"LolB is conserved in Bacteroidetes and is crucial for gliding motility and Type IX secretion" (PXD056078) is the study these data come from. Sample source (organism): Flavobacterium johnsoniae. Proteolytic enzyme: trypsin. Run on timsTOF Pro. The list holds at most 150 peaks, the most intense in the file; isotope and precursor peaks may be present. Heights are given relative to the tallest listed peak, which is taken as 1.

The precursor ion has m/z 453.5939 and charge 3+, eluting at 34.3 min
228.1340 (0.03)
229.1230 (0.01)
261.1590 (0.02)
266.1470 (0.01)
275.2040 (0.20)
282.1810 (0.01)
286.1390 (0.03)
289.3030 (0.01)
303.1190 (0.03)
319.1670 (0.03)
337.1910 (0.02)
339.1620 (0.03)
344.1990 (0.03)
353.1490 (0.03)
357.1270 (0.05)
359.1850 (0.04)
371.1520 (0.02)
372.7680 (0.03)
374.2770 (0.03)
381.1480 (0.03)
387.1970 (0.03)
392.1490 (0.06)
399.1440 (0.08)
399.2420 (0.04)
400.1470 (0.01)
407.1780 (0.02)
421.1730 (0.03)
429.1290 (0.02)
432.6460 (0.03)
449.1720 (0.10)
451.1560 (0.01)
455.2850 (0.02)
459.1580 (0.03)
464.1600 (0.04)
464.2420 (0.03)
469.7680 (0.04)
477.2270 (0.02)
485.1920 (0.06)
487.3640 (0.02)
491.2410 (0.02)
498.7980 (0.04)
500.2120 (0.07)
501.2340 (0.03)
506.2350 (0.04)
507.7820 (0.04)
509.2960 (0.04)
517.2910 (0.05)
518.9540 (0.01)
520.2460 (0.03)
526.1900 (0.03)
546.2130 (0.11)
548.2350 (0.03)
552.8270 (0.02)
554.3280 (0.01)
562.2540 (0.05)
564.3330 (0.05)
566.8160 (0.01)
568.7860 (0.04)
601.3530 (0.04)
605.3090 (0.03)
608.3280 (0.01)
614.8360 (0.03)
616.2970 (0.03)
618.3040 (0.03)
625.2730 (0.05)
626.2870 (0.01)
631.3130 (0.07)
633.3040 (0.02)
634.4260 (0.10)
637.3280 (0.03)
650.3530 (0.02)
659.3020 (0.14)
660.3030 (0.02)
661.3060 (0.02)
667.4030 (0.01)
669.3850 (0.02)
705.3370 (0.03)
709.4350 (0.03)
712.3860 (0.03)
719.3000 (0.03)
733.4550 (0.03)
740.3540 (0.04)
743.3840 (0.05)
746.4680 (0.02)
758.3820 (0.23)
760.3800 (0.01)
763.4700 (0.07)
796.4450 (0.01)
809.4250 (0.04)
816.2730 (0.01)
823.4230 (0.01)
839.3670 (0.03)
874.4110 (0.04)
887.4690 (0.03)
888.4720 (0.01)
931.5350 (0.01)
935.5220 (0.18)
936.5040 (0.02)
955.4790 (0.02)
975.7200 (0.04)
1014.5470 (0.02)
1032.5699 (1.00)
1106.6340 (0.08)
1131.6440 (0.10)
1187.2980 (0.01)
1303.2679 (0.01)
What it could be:
  INVPGDEFLVKK: firm
Modifications: none
Backbone bonds with an ion: 8 of 11
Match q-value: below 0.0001
Measured neutral mass: 1357.760 Da
Residues the ladder does not order: I1-N2, G5-D6
Annotation: 228.1340 [b2], 275.2040 [y2], 374.2770 [y3], 464.2420 [b5-NH3], 487.3640 [y4], 507.7820 [y9-H2O^2], 614.8360 [y11-NH3^2], 634.4260 [y5], 659.3020 [int PGDEFL], 660.3030 [int PGDEFL isotope], 661.3060 [int PGDEFL 2nd isotope], 763.4700 [y6], 935.5220 [y8], 1014.5470 [y9-H2O], 1032.5699 [y9], 1131.6440 [y10]